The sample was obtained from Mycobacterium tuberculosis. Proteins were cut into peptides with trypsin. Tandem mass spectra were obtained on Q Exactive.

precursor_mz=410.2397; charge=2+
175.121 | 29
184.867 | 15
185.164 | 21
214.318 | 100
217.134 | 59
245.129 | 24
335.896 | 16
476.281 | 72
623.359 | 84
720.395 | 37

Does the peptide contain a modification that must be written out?
None.

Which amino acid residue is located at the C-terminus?
Arginine (R)

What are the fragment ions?
y1 (175.121) | y4 (476.281) | y5 (623.359) | y6 (720.395) | y2-NH3 (245.129)

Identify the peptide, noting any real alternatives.
VPFTLSR
Reliability: 99%
Other contenders: none close

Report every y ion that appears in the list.
y1, y4, y5 and y6.

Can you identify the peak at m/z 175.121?
Ion: y1. m/z: 175.121. Corresponds to the last residue (R), charge 1+.

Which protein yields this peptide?
Type 1 encapsulin shell protein (enc, I6WZG6), residues 80 to 86.